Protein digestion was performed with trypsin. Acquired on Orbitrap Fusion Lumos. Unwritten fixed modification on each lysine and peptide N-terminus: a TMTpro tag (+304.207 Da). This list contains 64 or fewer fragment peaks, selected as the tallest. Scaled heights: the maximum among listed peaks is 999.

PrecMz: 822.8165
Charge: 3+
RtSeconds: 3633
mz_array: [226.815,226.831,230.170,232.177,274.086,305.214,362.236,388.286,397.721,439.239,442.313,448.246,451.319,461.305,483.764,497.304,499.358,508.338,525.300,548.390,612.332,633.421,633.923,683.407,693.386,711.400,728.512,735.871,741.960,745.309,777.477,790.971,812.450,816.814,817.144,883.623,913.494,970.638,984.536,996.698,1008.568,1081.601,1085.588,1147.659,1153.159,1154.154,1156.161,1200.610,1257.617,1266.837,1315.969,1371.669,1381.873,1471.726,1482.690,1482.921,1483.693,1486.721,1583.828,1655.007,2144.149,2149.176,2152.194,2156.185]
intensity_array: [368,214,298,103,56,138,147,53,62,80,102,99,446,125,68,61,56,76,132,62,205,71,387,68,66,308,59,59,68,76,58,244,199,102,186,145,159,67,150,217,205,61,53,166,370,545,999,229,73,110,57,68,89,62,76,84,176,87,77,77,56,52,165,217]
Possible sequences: {"GYSVTTATDGNVLKK": 0.99}
Mods: only the fixed ones
Formula: C91[13C]21H187N21[15N]6O33
Precursor error: -1.4 ppm
Share of listed intensity explained: 46%
Backbone bonds with an ion: 14 of 14
Precursor neutral mass: 2465.428 Da
Annotated peaks: y1 = 451.319, y2 = 883.623, y2^2 = 442.313, y3 = 996.698, y4^2 = 548.390, y6 = 1266.837, y6^2 = 633.923, y7 = 1381.873, y8 = 1482.921, y8^2 = 741.960, y9^2 = 777.477, y10 = 1655.007, b1 = 362.236, b2 = 525.300, b3 = 612.332, b4 = 711.400, b5 = 812.450, b6 = 913.494, b7 = 984.536, b8 = 1085.588, b9 = 1200.610, b10 = 1257.617, b11 = 1371.669, b13 = 1583.828, b14^2 = 1008.568, b4-H2O = 693.386, a2 = 497.304, a4 = 683.407, parent-H2O^3 = 816.814, parent-NH3^3 = 817.144, intact tag = 305.214